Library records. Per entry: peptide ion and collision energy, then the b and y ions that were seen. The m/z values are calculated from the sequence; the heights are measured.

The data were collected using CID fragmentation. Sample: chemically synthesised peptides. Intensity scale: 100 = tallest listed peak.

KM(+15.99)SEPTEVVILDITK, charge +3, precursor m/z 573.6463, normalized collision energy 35
181.126 <1> <y3++>
182.088 <1> <b3++>
246.610 <1> <b4++>
248.160 <2> <y2>
276.138 <1> <b2>
295.136 <1> <b5++>
295.181 <1> <y5++>
345.660 <1> <b6++>
351.723 <4> <y6++>
361.245 <3> <y3>
363.170 <1> <b3>
401.258 <21> <y7++>
410.181 <5> <b7++>
450.792 <13> <y8++>
459.715 <57> <b8++>
476.271 <38> <y4>
492.212 <6> <b4>
509.250 <100> <b9++>
515.313 <3> <y9++>
565.792 <41> <b10++>
565.837 <41> <y10++>
589.265 <44> <b5>
589.356 <44> <y5>
614.363 <1> <y11++>
622.334 <57> <b11++>
678.885 <1> <y12++>
679.847 <7> <b12++>
690.313 <4> <b6>
702.440 <80> <y6>
722.401 <1> <y13++>
736.389 <15> <b13++>
786.913 <24> <b14++>
795.918 <1> <y14++>
801.508 <35> <y7>
819.355 <18> <b7>
900.576 <6> <y8>
918.424 <19> <b8>
1017.492 <8> <b9>
1029.619 <1> <y9>
1130.576 <1> <b10>
1130.667 <1> <y10>

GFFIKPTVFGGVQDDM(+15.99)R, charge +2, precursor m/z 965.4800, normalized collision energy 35
322.154 <5> <y2>
352.166 <19> <b3>
437.181 <9> <y3>
447.193 <1> <y8++>
465.250 <8> <b4>
519.295 <1> <b9++>
520.727 <1> <y9++>
552.208 <1> <y4>
570.261 <1> <y10++>
576.316 <1> <b11++>
593.345 <1> <b5>
620.785 <1> <y11++>
669.311 <2> <y12++>
680.267 <2> <y5>
690.397 <3> <b6>
733.359 <10> <y13++>
747.393 <1> <b14++>
779.335 <1> <y6>
789.901 <3> <y14++>
791.445 <2> <b7>
836.357 <3> <y7>
863.435 <4> <y15++>
878.424 <1> <b16++>
890.513 <9> <b8>
893.378 <8> <y8>
936.969 <2> <y16++>
1037.582 <4> <b9>
1040.447 <14> <y9>
1094.603 <2> <b10>
1139.515 <3> <y10>
1151.625 <1> <b11>
1240.563 <3> <y11>
1250.693 <2> <b12>
1337.615 <100> <y12>
1378.752 <2> <b13>
1465.710 <9> <y13>
1493.779 <7> <b14>
1578.794 <1> <y14>
1608.806 <17> <b15>
1725.863 <1> <y15>
1755.841 <1> <b16>

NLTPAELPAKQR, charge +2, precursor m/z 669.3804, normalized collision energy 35
228.134 <11> <b2>
303.178 <2> <y2>
329.182 <10> <b3>
356.727 <1> <y6++>
421.248 <1> <y7++>
426.235 <1> <b4>
431.272 <1> <y3>
456.767 <2> <y8++>
497.272 <1> <b5>
502.310 <1> <y4>
505.293 <100> <y9++>
518.295 <1> <b10++>
555.817 <55> <y10++>
582.325 <1> <b11++>
599.362 <28> <y5>
612.359 <2> <y11++>
626.314 <2> <b6>
712.446 <14> <y6>
739.398 <3> <b7>
836.451 <1> <b8>
841.489 <7> <y7>
907.488 <1> <b9>
912.526 <4> <y8>
1009.579 <87> <y9>
1035.583 <1> <b10>
1110.627 <8> <y10>
1163.642 <1> <b11>
1223.711 <1> <y11>

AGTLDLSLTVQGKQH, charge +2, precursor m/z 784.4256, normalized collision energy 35
230.114 <1> <b3>
284.135 <4> <y2>
343.198 <4> <b4>
399.217 <2> <y7++>
412.230 <10> <y3>
458.225 <15> <b5>
469.252 <40> <y4>
499.275 <1> <y9++>
555.817 <21> <y10++>
571.309 <13> <b6>
597.310 <18> <y5>
613.330 <23> <y11++>
658.341 <10> <b7>
669.872 <18> <y12++>
696.379 <53> <y6>
720.396 <27> <y13++>
748.907 <16> <y14++>
771.425 <10> <b8>
797.426 <57> <y7>
872.472 <9> <b9>
910.510 <57> <y8>
971.541 <7> <b10>
997.543 <100> <y9>
1099.599 <10> <b11>
1110.627 <52> <y10>
1156.621 <6> <b12>
1225.654 <25> <y11>
1284.716 <14> <b13>
1338.738 <2> <y12>
1412.774 <51> <b14>

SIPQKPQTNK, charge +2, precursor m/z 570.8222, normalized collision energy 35
201.123 <1> <b2>
261.156 <1> <y2>
298.176 <1> <b3>
326.195 <1> <b6++>
362.203 <1> <y3>
390.224 <1> <b7++>
422.238 <1> <y7++>
426.235 <1> <b4>
440.748 <1> <b8++>
470.764 <100> <y8++>
497.769 <1> <b9++>
527.306 <1> <y9++>
554.330 <2> <b5>
587.315 <4> <y5>
715.410 <3> <y6>
779.441 <1> <b7>
843.468 <1> <y7>
940.521 <7> <y8>
994.532 <1> <b9>

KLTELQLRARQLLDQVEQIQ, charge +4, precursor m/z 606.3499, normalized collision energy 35
242.186 <2> <b2>
260.160 <18> <y2>
293.184 <1> <b5++>
328.206 <1> <b8+++>
343.234 <1> <b3>
357.213 <1> <b6++>
388.219 <4> <y3>
403.919 <1> <b10+++>
446.605 <1> <b11+++>
472.277 <1> <b4>
484.300 <1> <b12+++>
491.806 <1> <b8++>
517.262 <3> <y4>
527.324 <1> <b9++>
532.965 <1> <y13+++>
560.337 <4> <b14+++>
585.361 <4> <b5>
613.346 <1> <y15+++>
616.330 <1> <y5>
636.046 <48> <b16+++>
669.404 <1> <b11++>
685.375 <9> <y11++>
694.055 <1> <y17+++>
713.419 <2> <b6>
720.894 <3> <y12++>
725.946 <1> <b12++>
727.738 <2> <y18+++>
744.389 <13> <y6>
759.441 <20> <b19+++>
765.432 <5> <y19+++>
782.488 <3> <b13++>
826.503 <2> <b7>
840.002 <7> <b14++>
855.487 <1> <y14++>
859.416 <1> <y7>
904.031 <2> <b15++>
919.516 <1> <y15++>
953.565 <5> <b16++>
972.500 <1> <y8>
982.604 <1> <b8>
1018.087 <15> <b17++>
1040.579 <1> <y17++>
1053.641 <1> <b9>
1082.116 <100> <b18++>
1085.584 <1> <y9>
1091.103 <1> <y18++>
1138.658 <1> <b19++>
1147.645 <1> <y19++>
1209.743 <1> <b10>
1369.743 <1> <y11>
1596.882 <1> <y13>

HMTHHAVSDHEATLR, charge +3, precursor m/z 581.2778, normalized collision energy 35
175.119 <2> <y1>
195.129 <1> <y3++>
269.107 <20> <b2>
288.203 <2> <y2>
295.169 <1> <y5++>
322.640 <18> <b5++>
358.158 <33> <b6++>
363.698 <24> <y6++>
370.154 <3> <b3>
389.251 <4> <y3>
407.693 <16> <b7++>
421.212 <3> <y7++>
451.208 <4> <b8++>
460.288 <18> <y4>
464.728 <10> <y8++>
507.213 <12> <b4>
508.722 <21> <b9++>
514.262 <14> <y9++>
549.781 <27> <y10++>
577.251 <1> <b10++>
589.330 <13> <y5>
618.310 <33> <y11++>
641.773 <12> <b11++>
644.272 <7> <b5>
677.291 <3> <b12++>
686.839 <11> <y12++>
715.309 <6> <b6>
726.389 <22> <y6>
737.363 <100> <y13++>
784.357 <6> <b14++>
802.884 <50> <y14++>
814.378 <5> <b7>
841.416 <6> <y7>
901.410 <1> <b8>
928.448 <22> <y8>
1016.437 <9> <b9>
1027.517 <15> <y9>
1098.554 <9> <y10>
1235.613 <2> <y11>

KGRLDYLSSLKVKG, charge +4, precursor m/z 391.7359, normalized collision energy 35
144.437 <1> <y4+++>
152.105 <1> <y3++>
152.441 <1> <b4+++>
182.132 <1> <y5+++>
186.124 <1> <b2>
190.783 <1> <b5+++>
204.134 <2> <y2>
211.143 <1> <y6+++>
216.152 <2> <y4++>
228.158 <5> <b4++>
240.153 <1> <y7+++>
245.138 <1> <b6+++>
272.694 <3> <y5++>
277.848 <8> <y8+++>
282.833 <1> <b7+++>
285.672 <4> <b5++>
303.203 <10> <y3>
316.211 <3> <y6++>
332.203 <1> <y9+++>
342.225 <1> <b3>
359.727 <14> <y7++>
378.549 <35> <b10+++>
408.240 <1> <y11+++>
416.269 <4> <y8++>
421.247 <1> <b11+++>
423.745 <2> <b7++>
431.298 <12> <y4>
454.270 <3> <b12+++>
455.309 <1> <b4>
460.273 <3> <y12+++>
467.261 <5> <b8++>
479.280 <100> <y13+++>
496.968 <3> <b13+++>
497.800 <16> <y9++>
510.777 <5> <b9++>
544.382 <3> <y5>
555.314 <1> <y10++>
567.319 <1> <b10++>
570.336 <1> <b5>
631.367 <3> <b11++>
631.414 <3> <y6>
680.901 <1> <b12++>
689.906 <1> <y12++>
718.417 <9> <y13++>
718.446 <9> <y7>
733.399 <1> <b6>
744.948 <1> <b13++>
831.530 <1> <y8>
846.483 <1> <b7>
1020.547 <1> <b9>
1133.631 <1> <b10>

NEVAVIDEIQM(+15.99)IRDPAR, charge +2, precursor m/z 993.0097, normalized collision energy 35
343.161 <100> <b3>
343.209 <100> <y3>
414.198 <4> <b4>
458.236 <5> <y4>
501.761 <1> <y8++>
513.267 <5> <b5>
558.303 <3> <y9++>
614.337 <4> <y5>
622.824 <35> <y10++>
626.351 <3> <b6>
680.338 <2> <y11++>
727.421 <1> <y6>
736.880 <1> <y12++>
741.378 <6> <b7>
764.395 <1> <b13++>
786.414 <1> <y13++>
821.909 <2> <b14++>
821.933 <2> <y14++>
870.420 <4> <b8>
870.435 <4> <b15++>
871.467 <19> <y15++>
874.456 <2> <y7>
1111.563 <1> <b10>
1115.599 <4> <y9>
1244.642 <10> <y10>
1258.598 <1> <b11>
1359.669 <1> <y11>
1371.682 <1> <b12>
1472.753 <1> <y12>
1527.784 <4> <b13>
1571.821 <1> <y13>
1642.811 <80> <b14>
1642.858 <80> <y14>
1739.863 <1> <b15>
1741.927 <1> <y15>
1810.900 <2> <b16>